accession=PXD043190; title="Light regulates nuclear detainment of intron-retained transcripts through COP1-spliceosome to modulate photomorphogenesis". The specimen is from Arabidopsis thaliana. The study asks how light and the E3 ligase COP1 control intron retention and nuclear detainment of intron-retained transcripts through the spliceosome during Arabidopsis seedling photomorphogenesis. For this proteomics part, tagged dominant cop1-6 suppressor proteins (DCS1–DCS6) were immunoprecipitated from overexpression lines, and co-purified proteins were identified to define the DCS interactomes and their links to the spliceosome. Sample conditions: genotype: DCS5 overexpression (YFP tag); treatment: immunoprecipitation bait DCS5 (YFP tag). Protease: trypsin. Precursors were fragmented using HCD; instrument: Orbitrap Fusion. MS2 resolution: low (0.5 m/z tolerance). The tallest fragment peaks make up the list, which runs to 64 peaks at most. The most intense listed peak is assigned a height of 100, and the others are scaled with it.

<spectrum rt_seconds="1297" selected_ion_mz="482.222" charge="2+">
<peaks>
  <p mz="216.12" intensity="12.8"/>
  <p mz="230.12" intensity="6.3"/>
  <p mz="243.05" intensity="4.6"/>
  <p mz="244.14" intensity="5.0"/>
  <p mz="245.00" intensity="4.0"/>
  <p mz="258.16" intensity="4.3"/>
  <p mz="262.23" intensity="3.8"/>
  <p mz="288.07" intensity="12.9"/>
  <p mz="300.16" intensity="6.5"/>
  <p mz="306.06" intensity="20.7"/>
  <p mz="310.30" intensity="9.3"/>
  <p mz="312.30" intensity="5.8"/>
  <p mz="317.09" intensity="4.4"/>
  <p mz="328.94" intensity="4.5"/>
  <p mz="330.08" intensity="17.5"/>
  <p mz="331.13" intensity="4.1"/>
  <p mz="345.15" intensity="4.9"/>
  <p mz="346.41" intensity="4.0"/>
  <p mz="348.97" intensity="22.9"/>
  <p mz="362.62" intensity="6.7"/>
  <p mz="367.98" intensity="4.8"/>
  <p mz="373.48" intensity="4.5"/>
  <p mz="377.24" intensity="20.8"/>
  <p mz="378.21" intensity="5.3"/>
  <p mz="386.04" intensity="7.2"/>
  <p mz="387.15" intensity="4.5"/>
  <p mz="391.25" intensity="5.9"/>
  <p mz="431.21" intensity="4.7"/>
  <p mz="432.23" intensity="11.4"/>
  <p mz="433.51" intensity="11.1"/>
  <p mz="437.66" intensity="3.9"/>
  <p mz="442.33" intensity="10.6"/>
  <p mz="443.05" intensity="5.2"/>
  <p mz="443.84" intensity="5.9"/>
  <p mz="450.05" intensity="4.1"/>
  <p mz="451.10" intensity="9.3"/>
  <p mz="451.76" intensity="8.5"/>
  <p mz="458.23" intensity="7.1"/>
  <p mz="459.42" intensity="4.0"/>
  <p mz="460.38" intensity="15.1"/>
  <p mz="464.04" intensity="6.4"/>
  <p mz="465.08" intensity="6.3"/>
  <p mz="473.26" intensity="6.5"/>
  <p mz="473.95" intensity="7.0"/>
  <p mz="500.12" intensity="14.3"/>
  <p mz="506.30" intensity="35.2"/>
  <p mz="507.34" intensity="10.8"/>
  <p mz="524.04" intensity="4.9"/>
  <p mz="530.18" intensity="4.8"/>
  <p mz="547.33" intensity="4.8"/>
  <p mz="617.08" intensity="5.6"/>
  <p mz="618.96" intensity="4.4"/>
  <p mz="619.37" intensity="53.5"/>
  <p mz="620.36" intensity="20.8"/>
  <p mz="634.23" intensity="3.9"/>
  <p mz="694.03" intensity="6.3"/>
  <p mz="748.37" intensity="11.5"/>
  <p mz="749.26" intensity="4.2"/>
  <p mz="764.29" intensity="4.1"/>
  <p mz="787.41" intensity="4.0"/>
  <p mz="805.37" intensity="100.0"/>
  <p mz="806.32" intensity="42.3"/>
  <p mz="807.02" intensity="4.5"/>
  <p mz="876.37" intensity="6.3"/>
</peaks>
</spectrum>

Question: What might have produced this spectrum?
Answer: SAGELESDR, probability 99%

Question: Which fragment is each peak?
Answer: y7 = 805.37 | y5 = 619.37 | y7 13C = 806.32 | y4 = 506.30 | y3 = 377.24 | y5 13C = 620.36 | b3 = 216.12 | y6 = 748.37 | y4 13C = 507.34 | y5(2+) = 310.30 | b5 = 458.23 | y8 = 876.37 | y3 13C = 378.21 | b4 = 345.15 | y6 13C = 749.26 | y7-H2O = 787.41

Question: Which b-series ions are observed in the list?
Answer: b3, b4 and b5.

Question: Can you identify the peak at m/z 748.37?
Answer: The peak at m/z 748.37 belongs to y6, i.e. the last 6 residues (ELESDR), charge 1+.

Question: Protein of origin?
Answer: Ribulose bisphosphate carboxylase/oxygenase activase, chloroplastic (At1g73110, A0A5S9WTY3), residues 196 to 204; it is shared, with other genes numbering 2.

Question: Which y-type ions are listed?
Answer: y3, y4, y5, y6, y7 and y8.